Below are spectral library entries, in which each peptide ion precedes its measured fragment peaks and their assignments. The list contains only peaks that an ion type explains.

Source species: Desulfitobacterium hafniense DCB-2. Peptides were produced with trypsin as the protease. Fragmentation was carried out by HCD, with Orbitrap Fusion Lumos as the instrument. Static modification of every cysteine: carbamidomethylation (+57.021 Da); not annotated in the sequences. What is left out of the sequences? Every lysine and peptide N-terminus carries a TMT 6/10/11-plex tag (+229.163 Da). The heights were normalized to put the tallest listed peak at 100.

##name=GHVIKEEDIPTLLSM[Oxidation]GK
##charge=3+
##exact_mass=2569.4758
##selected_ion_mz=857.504
m/z                Relative intensity ion
110.072            5                  imm H
230.171            43                 whole tag
287.192            7                  b1
294.182            6                  int IPT-H2O
312.193            8                  int IPT
376.277            11                 y1
396.257            7                  a2
424.252            14                 b2
433.299            15                 y2
495.327            7                  a3
516.336            15                 y3-CH4SO
523.321            17                 b3
561.859            9                  b6^2
603.369            26                 y4-CH4SO
626.380            7                  b7^2
636.407            10                 b4
667.365            4                  y4
674.885            4                  b8-H2O^2
683.893            100                b8^2
716.453            18                 y5-CH4SO
740.434            18                 b9^2
780.453            4                  y5
829.538            7                  y6-CH4SO
830.484            6                  b11-H2O^2
836.171            8                  parent-CH4SO^3
887.025            5                  b12-H2O^2
930.583            8                  y7-CH4SO
1027.639           30                 y8-CH4SO
1140.721           10                 y9-CH4SO
1366.778           21                 b8
1479.866           4                  b9
$$$$
P(correct): 99%

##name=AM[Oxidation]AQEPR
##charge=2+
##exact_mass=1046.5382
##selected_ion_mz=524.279
m/z                Relative intensity ion
102.055            2                  imm E
112.088            2                  imm R-NH3
158.093            4                  y1-NH3
175.120            17                 y1
230.171            12                 whole tag
254.162            3                  y2-H2O
255.146            23                 y2-NH3
272.173            80                 y2
273.214            9                  a1
301.209            9                  b1
384.247            4                  b2-CH4SO
448.244            3                  b2
455.284            9                  b3-CH4SO
492.279            100                parent-CH4SO^2
519.283            2                  b3
529.275            2                  y4
583.343            19                 b4-CH4SO
600.312            10                 y5
619.345            1                  a4
647.342            5                  b4
683.350            8                  y6-CH4SO
712.386            36                 b5-CH4SO
748.391            1                  a5
776.383            7                  b5
$$$$
P(correct): 99%

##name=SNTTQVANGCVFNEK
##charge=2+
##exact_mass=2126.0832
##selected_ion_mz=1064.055
m/z                Relative intensity ion
230.171            100                whole tag
289.209            13                 a1
317.204            22                 b1
376.278            32                 y1
403.252            9                  a2
431.247            20                 b2
504.301            13                 a3
505.321            16                 y2
532.295            18                 b3
605.348            11                 a4
615.333            7                  b4-H2O
619.365            22                 y3
633.344            20                 b4
733.408            19                 a5
743.391            9                  b5-H2O
761.402            47                 b5
766.434            18                 y4
832.477            7                  a6
860.472            24                 b6
865.502            7                  y5
931.508            15                 b7
1045.551           7                  b8
1046.554           8                  b8 13C
1082.554           9                  y7
1083.556           10                 y7 13C
1102.574           5                  b9
1179.576           5                  y8-NH3
1180.575           5                  y8-NH3 13C
1196.598           7                  y8
1262.605           7                  b10
1267.634           9                  y9
1268.638           12                 y9 13C
$$$$
P(correct): 99%

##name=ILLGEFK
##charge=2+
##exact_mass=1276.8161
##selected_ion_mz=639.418
m/z                Relative intensity ion
120.081            6                  imm F
230.171            100                whole tag
315.261            26                 a1
343.256            36                 b1
376.277            29                 y1
428.345            4                  a2
456.341            34                 b2
523.347            21                 y2
541.431            3                  a3
569.425            14                 b3
626.447            9                  b4
634.379            3                  y3-H2O
652.389            4                  y3
709.411            32                 y4
727.494            4                  a5
755.489            13                 b5
822.496            24                 y5
902.555            3                  b6
935.581            34                 y6
$$$$
P(correct): 99%